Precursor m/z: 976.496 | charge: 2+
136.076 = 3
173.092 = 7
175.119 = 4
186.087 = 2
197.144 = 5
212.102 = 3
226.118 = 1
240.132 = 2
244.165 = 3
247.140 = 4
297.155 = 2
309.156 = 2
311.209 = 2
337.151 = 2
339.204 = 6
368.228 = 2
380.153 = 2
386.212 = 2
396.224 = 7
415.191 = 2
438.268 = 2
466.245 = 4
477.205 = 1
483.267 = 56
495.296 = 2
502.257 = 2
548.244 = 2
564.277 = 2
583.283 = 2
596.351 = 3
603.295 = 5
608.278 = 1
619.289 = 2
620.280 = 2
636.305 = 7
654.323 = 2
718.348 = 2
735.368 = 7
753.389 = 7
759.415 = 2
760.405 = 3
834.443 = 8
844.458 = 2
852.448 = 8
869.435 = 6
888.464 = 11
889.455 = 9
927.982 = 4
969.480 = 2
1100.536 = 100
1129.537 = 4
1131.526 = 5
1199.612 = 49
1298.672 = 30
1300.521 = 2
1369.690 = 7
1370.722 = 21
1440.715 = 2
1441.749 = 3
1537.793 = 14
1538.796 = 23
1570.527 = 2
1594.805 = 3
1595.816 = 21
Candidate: ATGQGPAAVVPDEYLPPNR
Estimated confidence: 99%
Modified residues: none; Chemical formula: C86H134N24O28; Calculated mass: 1950.9799 Da; Explained intensity: 75%; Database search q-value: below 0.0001; Protein match: RRM domain-containing protein (SMACR_03799, A0A8S9A352); Protein positions: 154-172; Neutral mass: 1950.977 Da; Residues the ladder does not order: A1-T2, G3-Q4, P6-A7, P11-D12, P17-N18
Assigned peaks:
ion	m/z
immonium Y	136.076
b2	173.092
y1	175.119
int(GQ)	186.087
b3-H2O	212.102
int(GPA)	226.118
int(PAA)	240.132
int(GPAA)	297.155
int(PPN)	309.156
int(PAAV)	339.204
y3	386.212
b5	415.191
int(PAAVV)	438.268
y4-NH3	466.245
y4	483.267
b7	583.283
y5	596.351
b8-H2O	636.305
b8	654.323
b9-H2O	735.368
b9	753.389
y6	759.415
y14-H2O²⁺	760.405
b10-H2O	834.443
b10	852.448
y7	888.464
y9	1100.536
y10	1199.612
y11	1298.672
y12	1369.690
y14	1537.793
y14+i	1538.796
y15	1594.805

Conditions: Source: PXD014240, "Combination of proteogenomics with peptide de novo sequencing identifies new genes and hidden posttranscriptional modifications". Derived from Sordaria macrospora. Conditions of this sample: strain: R19027 (wild type); genotype: wild type; genome: PRJNA391581; material: mycelium; time: 7 days; medium: BMM liquid medium; method: trypsin digestion, pH 8. Proteolysis was carried out with trypsin.